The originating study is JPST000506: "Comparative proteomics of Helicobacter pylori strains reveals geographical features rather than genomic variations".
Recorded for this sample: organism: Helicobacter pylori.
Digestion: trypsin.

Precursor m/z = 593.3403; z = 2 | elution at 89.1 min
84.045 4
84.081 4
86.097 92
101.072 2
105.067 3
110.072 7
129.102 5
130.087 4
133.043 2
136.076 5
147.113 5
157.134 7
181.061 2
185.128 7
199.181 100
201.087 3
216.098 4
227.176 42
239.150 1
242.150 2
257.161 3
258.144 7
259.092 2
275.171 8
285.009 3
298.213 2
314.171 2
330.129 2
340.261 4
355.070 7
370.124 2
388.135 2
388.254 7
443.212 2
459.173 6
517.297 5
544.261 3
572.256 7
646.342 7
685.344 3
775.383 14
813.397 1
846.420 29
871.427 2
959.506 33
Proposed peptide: IIIAEEEIQK
ID confidence: more likely than not
Next best: IIIAEEELQK (less likely)
I/L variants: identical fragment masses.
Precursor neutral mass: 1184.666 Da
Identified fragments (best match): 147.113 = y1, 275.171 = y2, 388.254 = y3, 517.297 = y4, 646.342 = y5, 775.383 = y6, 846.420 = y7, 959.506 = y8, 227.176 = b2, 340.261 = b3, 129.102 = y1-H2O, 130.087 = y1-NH3, 257.161 = y2-H2O, 258.144 = y2-NH3, 199.181 = a2, 157.134 = int. IA-CO, 185.128 = int. IA, 201.087 = int. AE, 242.150 = int. IQ, 259.092 = int. EE, 298.213 = int. IIA, 314.171 = int. IAE, 330.129 = int. AEE, 370.124 = int. EEE-H2O, 388.135 = int. EEE, 443.212 = int. IAEE, 459.173 = int. AEEE, 84.045 = imm(E-H2O), 84.081 = imm(K-NH3), 86.097 = imm(L/I), 101.072 = imm(Q)